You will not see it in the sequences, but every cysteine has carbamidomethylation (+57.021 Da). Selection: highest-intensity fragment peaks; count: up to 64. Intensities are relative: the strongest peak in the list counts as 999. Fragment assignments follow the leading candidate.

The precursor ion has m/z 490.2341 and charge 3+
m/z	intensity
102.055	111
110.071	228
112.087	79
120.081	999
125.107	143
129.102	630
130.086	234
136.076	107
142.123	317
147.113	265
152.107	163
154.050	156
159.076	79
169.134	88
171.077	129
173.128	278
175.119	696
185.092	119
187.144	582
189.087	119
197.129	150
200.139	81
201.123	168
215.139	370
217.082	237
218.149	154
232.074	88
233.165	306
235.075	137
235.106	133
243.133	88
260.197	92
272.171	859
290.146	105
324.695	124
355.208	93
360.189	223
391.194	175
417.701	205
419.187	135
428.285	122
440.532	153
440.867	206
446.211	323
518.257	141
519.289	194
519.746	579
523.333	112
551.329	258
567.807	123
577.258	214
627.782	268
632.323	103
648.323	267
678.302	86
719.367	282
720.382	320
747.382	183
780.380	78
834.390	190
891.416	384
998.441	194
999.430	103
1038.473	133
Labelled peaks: 175.119 y(1) +R, 290.146 y(2) +D, 391.194 y(3) +T, 519.289 y(4) +K, 648.323 y(5) +E, 719.367 y(6) +A, 360.189 y(6) 2+, 834.390 y(7) +N(+0.98), 417.701 y(7) 2+, 891.416 y(8) +G, 446.211 y(8) 2+, 1038.473 y(9) +F, 519.746 y(9) 2+, 577.258 y(10) 2+ +D, 627.782 y(11) 2+ +T, 678.302 y(12) 2+ +T, 215.139 b(2) +LT, 197.129 b(2)-H2O, 187.144 a(2), 189.087 internal TD-CO, 217.082 internal TD, 102.055 imm. E, 112.087 imm. R-NH3, 120.081 imm. F
First choice: LTTDFGN(+0.98)AEKTDR, 99%
Modified residues: deamidation on N7; Formula: C61H97N17O25; Mass error: -2.5 ppm; Bond coverage: 12 of 12; Source protein: Transferrin receptor protein 1 (TFRC, P02786); Residues: 656-668; Observed mass: 1467.680 Da

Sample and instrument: The sample analysed here came from Homo sapiens. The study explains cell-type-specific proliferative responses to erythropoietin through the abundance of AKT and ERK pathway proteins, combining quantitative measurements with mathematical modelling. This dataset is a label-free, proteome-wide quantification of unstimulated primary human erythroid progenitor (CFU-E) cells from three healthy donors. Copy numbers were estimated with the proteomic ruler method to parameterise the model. Experimental condition: strain: primary erythroid progenitor (CFU-E) cells; material: whole cell lysate; clinical group: healthy donor; treatment: unstimulated, growth factor deprived; method: label-free LC-MS/MS, Q Exactive. enzyme=trypsin. The peptide ions were fragmented by HCD.